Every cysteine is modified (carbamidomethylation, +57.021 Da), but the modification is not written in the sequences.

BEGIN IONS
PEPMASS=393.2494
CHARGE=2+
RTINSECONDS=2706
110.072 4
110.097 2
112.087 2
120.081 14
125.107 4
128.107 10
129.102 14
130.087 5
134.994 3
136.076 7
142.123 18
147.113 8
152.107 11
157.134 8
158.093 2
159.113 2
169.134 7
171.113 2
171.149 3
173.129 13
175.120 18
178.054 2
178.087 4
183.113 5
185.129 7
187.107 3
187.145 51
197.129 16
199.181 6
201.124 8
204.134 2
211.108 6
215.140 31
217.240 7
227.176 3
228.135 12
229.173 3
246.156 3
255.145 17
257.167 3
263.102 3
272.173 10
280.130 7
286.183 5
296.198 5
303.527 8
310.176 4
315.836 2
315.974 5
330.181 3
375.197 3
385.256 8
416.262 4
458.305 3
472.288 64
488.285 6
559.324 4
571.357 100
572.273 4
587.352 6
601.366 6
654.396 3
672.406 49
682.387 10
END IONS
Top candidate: LTVSLPR
Confidence: tentative
Next best: ITVSLPR, tentative
Observed mass: 784.484 Da
Interpreted peaks (first sequence): 175.120 [y1], 272.173 [y2], 385.256 [y3], 472.288 [y4], 571.357 [y5], 286.183 [y5^2], 672.406 [y6], 215.140 [b2], 158.093 [y1-NH3], 255.145 [y2-NH3], 228.135 [y4-NH3^2], 654.396 [y6-H2O], 197.129 [b2-H2O], 296.198 [b3-H2O], 187.145 [a2], 159.113 [VS-CO internal], 173.129 [TV-CO internal], 183.113 [TV-H2O internal], 187.107 [VS internal], 201.124 [TV internal], 112.087 [imm R-NH3]

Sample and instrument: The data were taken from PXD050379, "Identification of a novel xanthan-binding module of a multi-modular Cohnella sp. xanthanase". Species: Cohnella sp. Sample conditions: strain: 56 VKM B-36720; genome: JAZDQE000000000; material: culture supernatant (secretome); extract: in-gel tryptic digest. Digestion was done with trypsin. MS/MS on Q Exactive HF, fragmentation by HCD.